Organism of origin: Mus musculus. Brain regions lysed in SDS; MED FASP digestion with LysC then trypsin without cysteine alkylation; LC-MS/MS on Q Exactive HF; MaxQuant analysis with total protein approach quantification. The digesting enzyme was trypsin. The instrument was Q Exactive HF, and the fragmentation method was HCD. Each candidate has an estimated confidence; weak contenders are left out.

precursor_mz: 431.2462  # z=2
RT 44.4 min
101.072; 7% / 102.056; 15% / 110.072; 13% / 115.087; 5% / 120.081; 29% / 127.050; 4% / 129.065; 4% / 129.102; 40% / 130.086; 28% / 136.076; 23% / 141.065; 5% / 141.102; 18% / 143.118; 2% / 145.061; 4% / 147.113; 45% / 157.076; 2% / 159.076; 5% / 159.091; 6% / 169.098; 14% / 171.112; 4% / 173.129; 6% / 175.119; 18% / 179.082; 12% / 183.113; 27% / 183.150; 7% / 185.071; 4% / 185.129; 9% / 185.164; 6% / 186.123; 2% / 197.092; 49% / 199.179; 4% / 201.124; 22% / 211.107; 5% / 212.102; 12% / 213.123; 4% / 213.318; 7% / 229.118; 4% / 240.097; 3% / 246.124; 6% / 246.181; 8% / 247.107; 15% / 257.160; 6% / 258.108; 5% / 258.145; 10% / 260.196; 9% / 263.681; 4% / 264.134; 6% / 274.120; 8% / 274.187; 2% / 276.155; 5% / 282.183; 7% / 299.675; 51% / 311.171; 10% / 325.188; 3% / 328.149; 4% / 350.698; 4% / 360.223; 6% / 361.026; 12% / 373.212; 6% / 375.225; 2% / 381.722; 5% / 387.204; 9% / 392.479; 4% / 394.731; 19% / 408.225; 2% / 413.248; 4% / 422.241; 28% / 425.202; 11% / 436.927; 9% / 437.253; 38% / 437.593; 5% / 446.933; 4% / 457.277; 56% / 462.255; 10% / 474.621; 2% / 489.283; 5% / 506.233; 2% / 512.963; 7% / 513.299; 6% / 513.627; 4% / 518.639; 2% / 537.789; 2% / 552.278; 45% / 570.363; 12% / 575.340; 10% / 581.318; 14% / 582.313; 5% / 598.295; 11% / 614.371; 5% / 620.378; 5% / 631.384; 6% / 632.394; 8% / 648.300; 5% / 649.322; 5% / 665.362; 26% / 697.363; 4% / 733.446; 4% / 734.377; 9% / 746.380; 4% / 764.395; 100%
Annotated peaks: [(147.113, "y1 +K"), (246.181, "y2 +V"), (360.223, "y3 +N"), (457.277, "y4 +P"), (570.363, "y5 +L"), (129.102, "y1-H2O"), (130.086, "y1-NH3"), (274.120, "b2-H2O"), (387.204, "b3-H2O"), (598.295, "b5-H2O"), (697.363, "b6-H2O"), (101.072, "a1"), (264.134, "a2"), (422.241, "precursor-H2O^2"), (311.171, "PNV internal"), (325.188, "LPN internal"), (136.076, "immonium Y")]
Suggested sequence: QYLPNVK
Match probability: 99%
Runners-up: none
Formula: C40H64N10O11; Monoisotopic mass: 860.4756 Da; Precursor error: +2.6 ppm; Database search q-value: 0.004; From protein: ER membrane protein complex subunit 1 (Emc1, Q8C7X2); Taxon: Mus musculus